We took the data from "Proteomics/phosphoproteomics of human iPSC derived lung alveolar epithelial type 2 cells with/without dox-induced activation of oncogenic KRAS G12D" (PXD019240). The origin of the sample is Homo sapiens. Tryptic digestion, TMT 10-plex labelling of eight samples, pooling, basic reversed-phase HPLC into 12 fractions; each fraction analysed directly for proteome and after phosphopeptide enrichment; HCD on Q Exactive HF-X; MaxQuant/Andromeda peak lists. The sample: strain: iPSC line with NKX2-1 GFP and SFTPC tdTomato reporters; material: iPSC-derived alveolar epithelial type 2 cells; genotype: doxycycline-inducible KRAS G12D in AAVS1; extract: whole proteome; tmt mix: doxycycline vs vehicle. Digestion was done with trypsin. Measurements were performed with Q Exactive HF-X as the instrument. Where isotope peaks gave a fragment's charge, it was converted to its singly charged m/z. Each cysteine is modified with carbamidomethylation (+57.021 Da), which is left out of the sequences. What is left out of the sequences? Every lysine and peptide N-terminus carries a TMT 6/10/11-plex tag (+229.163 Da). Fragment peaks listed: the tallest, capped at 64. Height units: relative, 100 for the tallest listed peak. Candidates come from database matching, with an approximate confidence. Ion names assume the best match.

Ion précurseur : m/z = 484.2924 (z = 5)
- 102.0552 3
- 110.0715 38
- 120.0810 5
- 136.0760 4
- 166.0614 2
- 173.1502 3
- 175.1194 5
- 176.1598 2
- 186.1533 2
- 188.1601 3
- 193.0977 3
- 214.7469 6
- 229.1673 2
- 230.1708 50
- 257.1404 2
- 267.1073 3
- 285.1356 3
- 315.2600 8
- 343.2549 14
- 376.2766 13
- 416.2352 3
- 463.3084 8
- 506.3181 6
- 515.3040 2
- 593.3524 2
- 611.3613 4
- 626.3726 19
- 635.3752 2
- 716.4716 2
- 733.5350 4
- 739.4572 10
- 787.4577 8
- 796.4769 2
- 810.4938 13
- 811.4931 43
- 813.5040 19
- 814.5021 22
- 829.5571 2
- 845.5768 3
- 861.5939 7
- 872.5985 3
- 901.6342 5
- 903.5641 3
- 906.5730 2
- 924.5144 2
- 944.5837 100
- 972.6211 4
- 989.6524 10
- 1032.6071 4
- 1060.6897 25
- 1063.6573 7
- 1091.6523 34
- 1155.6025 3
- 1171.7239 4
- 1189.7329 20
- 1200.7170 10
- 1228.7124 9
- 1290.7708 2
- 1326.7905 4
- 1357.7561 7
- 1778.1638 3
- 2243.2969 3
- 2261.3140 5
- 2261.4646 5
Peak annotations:
376.28 y1 +K
733.54 y2 +K
861.59 y3 +Q
989.65 y4 +Q
1060.69 y5 +A
1189.73 y6 +E
1326.79 y7 +H
716.47 b2 +EK
829.56 b3 +L
944.58 b4 +D
1091.65 b5 +F
1228.71 b6 +H
1357.76 b7 +E
972.62 y4-NH3
1171.72 y6-H2O
1063.66 a5
1200.72 a6
257.14 internal-FH-CO
267.11 internal-HE
285.14 internal-FH
102.06 immonium E
110.07 immonium H
120.08 immonium F
230.17 whole tag
Proposed peptide: EKLDFHEAQQKK
Confidence in the match: 99%
Modifications: only the fixed ones
Chemical formula: C98[13C]16H185N23[15N]4O29
Mass error: +0.3 ppm
Backbone bonds with an ion: 10 of 11
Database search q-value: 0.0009
Protein: Zinc finger protein 638 (ZNF638, Q14966)
Residues: 85-96
Organism: Homo sapiens
Order taken from the database: E1-K2